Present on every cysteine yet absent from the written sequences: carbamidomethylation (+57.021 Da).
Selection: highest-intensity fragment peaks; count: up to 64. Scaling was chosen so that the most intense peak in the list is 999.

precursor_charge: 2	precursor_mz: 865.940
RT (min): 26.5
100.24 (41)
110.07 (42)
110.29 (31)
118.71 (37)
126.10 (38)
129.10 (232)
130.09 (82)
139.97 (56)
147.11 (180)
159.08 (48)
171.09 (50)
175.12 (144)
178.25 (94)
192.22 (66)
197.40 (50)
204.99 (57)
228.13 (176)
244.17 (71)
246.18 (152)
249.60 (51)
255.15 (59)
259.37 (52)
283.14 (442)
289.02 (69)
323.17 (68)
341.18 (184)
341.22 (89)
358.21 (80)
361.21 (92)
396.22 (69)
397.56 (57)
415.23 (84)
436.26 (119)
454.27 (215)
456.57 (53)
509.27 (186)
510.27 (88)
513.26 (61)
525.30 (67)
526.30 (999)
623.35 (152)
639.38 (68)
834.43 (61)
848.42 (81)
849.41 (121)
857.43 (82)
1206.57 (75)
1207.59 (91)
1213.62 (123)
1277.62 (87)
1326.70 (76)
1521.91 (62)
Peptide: (+26.02)-ADKLANGSNQM(+15.99)VVDVK [80%]
Precursor neutral mass: 1729.865 Da
Interpreted peaks: 147.11 (y1), 246.18 (y2), 361.21 (y3), 834.43 (y7), 1206.57 (y11), 1277.62 (y12), 341.18 (b3), 454.27 (b4), 525.30 (b5), 513.26 (b10^2), 129.10 (y1-H2O), 130.09 (y1-NH3), 1213.62 (y12-CH4SO), 1326.70 (y13-CH4SO), 323.17 (b3-H2O), 436.26 (b4-H2O), 857.43 (precursor-NH3^2), 1207.59 (y11 M+1)

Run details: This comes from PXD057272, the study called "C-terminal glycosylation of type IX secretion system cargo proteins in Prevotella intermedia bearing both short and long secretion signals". The sample is from Prevotella intermedia ATCC 25611 = DSM 20706. The sample: strain: ATCC 25611; medium: brain-heart infusion and tryptic soy broth with hemin, vitamin K and cysteine; time: 24 h growth. For digestion, trypsin was used. Acquisition instrument: Orbitrap Fusion Lumos.